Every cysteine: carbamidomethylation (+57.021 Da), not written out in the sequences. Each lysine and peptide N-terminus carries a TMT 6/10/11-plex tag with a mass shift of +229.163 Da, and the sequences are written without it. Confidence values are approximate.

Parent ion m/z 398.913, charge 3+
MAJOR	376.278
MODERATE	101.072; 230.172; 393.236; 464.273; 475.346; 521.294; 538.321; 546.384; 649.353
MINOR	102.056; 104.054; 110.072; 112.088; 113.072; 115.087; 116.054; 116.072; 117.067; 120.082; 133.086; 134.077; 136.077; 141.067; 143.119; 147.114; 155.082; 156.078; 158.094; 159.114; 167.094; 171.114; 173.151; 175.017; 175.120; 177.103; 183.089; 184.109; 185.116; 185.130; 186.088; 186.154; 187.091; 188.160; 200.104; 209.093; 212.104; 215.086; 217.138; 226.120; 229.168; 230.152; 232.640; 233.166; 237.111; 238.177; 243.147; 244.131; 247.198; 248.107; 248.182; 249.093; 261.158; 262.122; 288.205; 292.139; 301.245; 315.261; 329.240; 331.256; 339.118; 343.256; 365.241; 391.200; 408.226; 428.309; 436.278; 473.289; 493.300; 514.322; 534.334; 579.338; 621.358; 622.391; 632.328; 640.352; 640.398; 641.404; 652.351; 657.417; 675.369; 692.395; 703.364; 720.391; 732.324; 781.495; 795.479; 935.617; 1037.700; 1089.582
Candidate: YAGQAVK
Reliability: very strong, 99%
Also possible: nothing close
Modifications: only the fixed ones; Chemical formula: C49[13C]8H93N11[15N]2O14; Calculated mass: 1193.7174 Da; Share of listed intensity explained: 61%; Bond coverage: 6 of 6; Residues whose order the peaks leave open: none
Peak labels: 101.072 Q immonium, 136.077 Y immonium, 143.119 internal AV-CO, 158.094 internal GQ-CO, 171.114 internal AV, 186.088 internal GQ, 200.104 internal QA, 230.172 tag ion, 238.177 y2++, 365.241 a1, 376.278 y1, 393.236 b1, 436.278 a2, 464.273 b2, 475.346 y2, 493.300 a3, 521.294 b3, 546.384 y3, 621.358 a4, 632.328 b4-NH3, 649.353 b4, 657.417 y4-NH3, 692.395 a5, 703.364 b5-NH3, 720.391 b5

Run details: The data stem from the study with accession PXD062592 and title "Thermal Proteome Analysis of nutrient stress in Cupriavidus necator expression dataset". The biological material was derived from Cupriavidus necator H16. Experimental condition: strain: H16; material: cells. The peptides result from digestion with trypsin. For these measurements the instrument was Q Exactive. Fragments with a clear isotope pattern were recalculated as singly charged ions.